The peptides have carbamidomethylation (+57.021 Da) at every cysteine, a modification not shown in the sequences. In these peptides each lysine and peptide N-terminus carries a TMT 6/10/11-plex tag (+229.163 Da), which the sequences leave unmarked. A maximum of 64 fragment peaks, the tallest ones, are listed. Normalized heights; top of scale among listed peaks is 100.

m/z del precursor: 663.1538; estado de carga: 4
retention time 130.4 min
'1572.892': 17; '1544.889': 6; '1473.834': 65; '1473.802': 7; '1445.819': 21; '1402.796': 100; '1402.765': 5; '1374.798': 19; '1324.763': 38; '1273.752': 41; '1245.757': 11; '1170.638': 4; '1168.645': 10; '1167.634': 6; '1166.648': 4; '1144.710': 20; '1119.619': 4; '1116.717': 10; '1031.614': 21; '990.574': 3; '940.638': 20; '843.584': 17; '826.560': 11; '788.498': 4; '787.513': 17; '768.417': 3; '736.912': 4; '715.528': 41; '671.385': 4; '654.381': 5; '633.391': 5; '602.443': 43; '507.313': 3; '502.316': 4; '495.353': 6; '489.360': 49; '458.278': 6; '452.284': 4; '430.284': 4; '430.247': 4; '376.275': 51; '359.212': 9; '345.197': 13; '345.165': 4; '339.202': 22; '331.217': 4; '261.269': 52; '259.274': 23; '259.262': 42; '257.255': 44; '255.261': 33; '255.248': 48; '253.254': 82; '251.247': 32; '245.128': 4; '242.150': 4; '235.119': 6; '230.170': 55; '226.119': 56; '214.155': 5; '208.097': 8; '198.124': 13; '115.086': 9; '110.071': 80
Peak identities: 110.071: Imm-H | 198.124: internal-PQ-CO | 214.155: internal-QI-CO | 226.119: internal-PQ | 230.170: cleaved tag | 235.119: internal-HP | 242.150: internal-QI | 245.128: internal-PF | 331.217: a1+ | 339.202: internal-PQI | 359.212: b1+ | 376.275: y1+ | 430.247: b2+ | 452.284: internal-PQII | 489.360: y2+ | 507.313: b5-H2O++ | 602.443: y3+ | 715.528: y4+ | 787.513: b3+ | 826.560: y5-NH3+ | 843.584: y5+ | 940.638: y6+ | 1116.717: a6+ | 1144.710: b6+ | 1245.757: a7+ | 1273.752: b7+ | 1374.798: a8+ | 1402.796: b8+ | 1473.834: b9+ | 1572.892: b10+
Match: EAKPFIEEAVHPQIIIK (prob. 99%)
Formula: C116[13C]12H208N25[15N]3O31; Calculated mass: 2648.5874 Da; Error: -0.5 ppm; Intensity explained: 59%; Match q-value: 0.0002; Protein: T-complex protein 1 subunit eta (MGAL_10B032682, A0A8B6BET1); Protein positions: 113-129; Species: Mytilus galloprovincialis; Precursor neutral mass: 2648.586 Da

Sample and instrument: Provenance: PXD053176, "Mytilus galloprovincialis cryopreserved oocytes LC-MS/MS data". The sample material stems from Mytilus galloprovincialis. Experimental condition: material: oocytes; multiplexed conditions: seawater control, DMSO 1.5 M, ethylene glycol 1.5 M, each cryoprotectant with flash freezing or monitored slow freezing; fraction: 6. Digestion enzyme: trypsin. The data come from LTQ Orbitrap Elite.